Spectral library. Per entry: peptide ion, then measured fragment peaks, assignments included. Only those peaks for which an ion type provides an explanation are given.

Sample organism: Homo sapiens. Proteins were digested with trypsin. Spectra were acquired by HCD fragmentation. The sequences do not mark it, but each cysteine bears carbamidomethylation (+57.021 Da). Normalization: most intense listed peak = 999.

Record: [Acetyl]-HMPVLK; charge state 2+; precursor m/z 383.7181
110.0718(717) immonium H
129.1024(297) y1-H2O
130.0865(298) y1-NH3
147.1128(240) y1
152.0821(662) a1
169.1336(113) int(PV-CO)
180.0771(999) b1
197.1287(382) int(PV)
242.1869(64) y2-H2O
260.1971(289) y2
310.2130(198) int(PVL)
311.1187(425) b2
328.1696(372) int(MPV)
408.1711(81) b3
456.3196(201) y4
507.2426(100) b4
587.3553(234) y5
Chance of being right: 98%

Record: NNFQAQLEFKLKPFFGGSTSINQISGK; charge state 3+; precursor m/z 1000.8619
120.0810(336) immonium F
129.1026(536) y1-H2O
204.1346(116) y2
212.0669(283) b2-NH3
217.1348(97) int(PF-CO)
229.0940(999) b2
245.1299(120) int(PF)
276.1708(65) int(FK)
291.1671(500) y3
359.1356(275) b3-NH3
376.1610(620) b3
404.2503(124) y4
558.2336(87) b5-NH3
575.2611(101) b5
646.3536(289) y6
686.2930(75) b6-NH3
770.3943(461) y15++
834.4426(103) y16++
846.4649(103) y8
947.5146(93) y9
1028.5651(100) y19++
1034.5500(87) y10
1091.5658(125) y11
1093.0820(116) y20++
1093.5839(203) y20++ 13C
1148.5853(500) y12
1149.6128(365) y21++
1249.1769(326) y23++
1249.6724(638) y23++ 13C
1295.6630(298) y13
1304.6951(241) y24-NH3++
1313.1987(110) y24++
1313.6989(235) y24++ 13C
1333.6925(109) b11
1539.7809(842) y15
Chance of being right: 99%

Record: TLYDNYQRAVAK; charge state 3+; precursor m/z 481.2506
101.0702(47) immonium Q
129.1015(77) y1-H2O
130.0858(81) y1-NH3
136.0752(260) immonium Y
147.1124(142) y1
187.1435(999) a2
215.1385(152) b2
218.1494(126) y2
475.2628(143) y8++
532.7756(174) y9++
614.3076(842) y10++
670.8469(114) y11++
Chance of being right: 99%

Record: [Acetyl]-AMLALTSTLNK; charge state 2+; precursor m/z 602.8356
129.1026(143) y1-H2O
130.0867(57) y1-NH3
147.1131(99) y1
157.1341(70) int(LA-CO)
185.1288(84) int(LA)
215.1397(50) int(LT)
217.1012(36) a2
244.1292(72) y2-NH3
245.0959(999) b2
261.1564(295) y2
286.1752(38) int(ALT)
316.1692(54) int(MLA)
330.1859(183) a3
357.2124(30) y3-NH3
358.1801(944) b3
374.2411(109) y3
403.2186(38) int(LTST)
429.2170(532) b4
475.2888(138) y4
542.3018(77) b5
544.3046(26) y5-H2O
562.3208(293) y5
625.3365(37) b6-H2O
643.3508(55) b6
645.3530(31) y6-H2O
663.3685(578) y6
712.3765(29) b7-H2O
758.4413(50) y7-H2O
776.4523(655) y7
847.4891(834) y8
960.5757(169) y9
Chance of being right: 99%